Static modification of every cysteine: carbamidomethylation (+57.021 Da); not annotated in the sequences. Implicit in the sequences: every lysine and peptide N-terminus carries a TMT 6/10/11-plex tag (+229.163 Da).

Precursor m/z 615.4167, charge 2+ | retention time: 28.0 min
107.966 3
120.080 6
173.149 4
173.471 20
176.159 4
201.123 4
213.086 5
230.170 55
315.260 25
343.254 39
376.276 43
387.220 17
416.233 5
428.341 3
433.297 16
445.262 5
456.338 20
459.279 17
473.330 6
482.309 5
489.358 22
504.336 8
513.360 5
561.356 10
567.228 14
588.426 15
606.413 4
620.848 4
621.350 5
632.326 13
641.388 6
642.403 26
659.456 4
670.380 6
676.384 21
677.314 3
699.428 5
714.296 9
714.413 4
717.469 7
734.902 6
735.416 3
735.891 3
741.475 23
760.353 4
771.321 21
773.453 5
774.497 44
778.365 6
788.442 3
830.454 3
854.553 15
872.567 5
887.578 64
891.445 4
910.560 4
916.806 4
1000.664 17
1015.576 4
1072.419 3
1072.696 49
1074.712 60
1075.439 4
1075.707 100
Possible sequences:
  LLGEVIK, 65%
  ILGEVIK, 30%
Mass alone cannot separate the I and L versions.
Assigned peaks, assuming the first:
whole tag	230.17
a1	315.26
b1	343.25
y1	376.28
a2	428.34
b2	456.34
y2	489.36
b3	513.36
y3	588.43
precursor-H2O^2	606.41
b4	642.40
y4	717.47
b5	741.48
y5	774.50
b6	854.55
y6	887.58

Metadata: The biological material was derived from Chlamydomonas reinhardtii. The protease used was trypsin. The spectra come from Orbitrap Fusion, and fragmentation was by HCD.